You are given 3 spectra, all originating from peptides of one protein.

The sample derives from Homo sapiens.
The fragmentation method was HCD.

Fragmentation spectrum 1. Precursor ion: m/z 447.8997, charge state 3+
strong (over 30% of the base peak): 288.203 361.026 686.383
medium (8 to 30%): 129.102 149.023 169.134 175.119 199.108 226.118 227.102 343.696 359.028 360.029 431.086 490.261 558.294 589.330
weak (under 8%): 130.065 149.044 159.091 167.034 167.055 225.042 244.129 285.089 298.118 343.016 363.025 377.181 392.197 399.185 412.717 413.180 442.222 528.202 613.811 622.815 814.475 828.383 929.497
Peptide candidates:
* PEWDKPVSDIR, 99%
Annotation: [(288.20, "y2"), (686.38, "y6"), (199.11, "a2"), (227.10, "b2"), (490.26, "y4"), (589.33, "y5"), (343.70, "y6++"), (558.29, "y9++"), (175.12, "y1"), (528.20, "b4"), (159.09, "imm W"), (399.19, "internal PVSD"), (413.18, "b3"), (244.13, "internal DK"), (929.50, "y8"), (622.82, "y10++"), (613.81, "y10-H2O++"), (814.48, "y7"), (377.18, "b6++"), (442.22, "parent-NH3+++")]

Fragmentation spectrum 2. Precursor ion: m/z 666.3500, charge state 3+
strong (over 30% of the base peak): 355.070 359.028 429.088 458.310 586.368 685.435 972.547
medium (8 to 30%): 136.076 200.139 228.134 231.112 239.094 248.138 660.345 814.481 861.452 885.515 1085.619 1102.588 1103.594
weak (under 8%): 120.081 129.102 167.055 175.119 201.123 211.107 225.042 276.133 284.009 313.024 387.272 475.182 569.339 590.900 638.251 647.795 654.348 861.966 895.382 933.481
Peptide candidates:
* QFSEYKELSAEVQAVLR, 99%
Annotation: [(586.37, "y5"), (458.31, "y4"), (972.55, "y9"), (685.44, "y6"), (814.48, "y7"), (660.35, "parent-H2O+++"), (200.14, "internal VQ-CO"), (228.13, "internal VQ"), (885.52, "y8"), (861.45, "y15++"), (248.14, "a2"), (136.08, "imm Y"), (1085.62, "y10"), (175.12, "y1"), (475.18, "b4-NH3"), (895.38, "b7-NH3"), (638.25, "b5-NH3"), (569.34, "y5-NH3"), (201.12, "internal LS"), (120.08, "imm F"), (387.27, "y3"), (276.13, "b2"), (647.80, "b11-H2O++")]

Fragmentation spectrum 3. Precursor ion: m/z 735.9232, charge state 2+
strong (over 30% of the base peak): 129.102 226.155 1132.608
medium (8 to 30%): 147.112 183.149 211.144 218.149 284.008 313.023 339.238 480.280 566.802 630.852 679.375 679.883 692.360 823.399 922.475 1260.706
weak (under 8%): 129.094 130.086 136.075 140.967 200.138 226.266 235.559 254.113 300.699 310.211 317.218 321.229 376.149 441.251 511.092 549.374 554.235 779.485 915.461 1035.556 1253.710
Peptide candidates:
* IPKPIVMPDYVAK, 99%
Annotation: [(1132.61, "y10"), (226.16, "internal PK"), (129.10, "y1-H2O"), (339.24, "b3"), (630.85, "y11++"), (692.36, "y6"), (183.15, "a2"), (211.14, "b2"), (922.48, "y8"), (823.40, "y7"), (566.80, "y10++"), (1260.71, "y11"), (480.28, "y4"), (679.88, "y12++ 13C"), (679.38, "y12++"), (218.15, "y2"), (147.11, "y1"), (779.49, "b7"), (1253.71, "b11"), (130.09, "y1-NH3"), (1035.56, "y9"), (310.21, "internal PIV"), (321.23, "b3-H2O"), (441.25, "internal PIVM"), (376.15, "internal PDY"), (136.08, "imm Y"), (317.22, "y3"), (549.37, "b5"), (200.14, "y2-H2O")]

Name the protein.
MARVEL domain-containing protein 2 (MARVELD2, Q8N4S9).

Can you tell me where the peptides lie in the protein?
PEWDKPVSDIR (97-107), IPKPIVMPDYVAK (433-445), QFSEYKELSAEVQAVLR (465-481).

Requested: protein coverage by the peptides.
7% of the protein: 41 of 558 residues.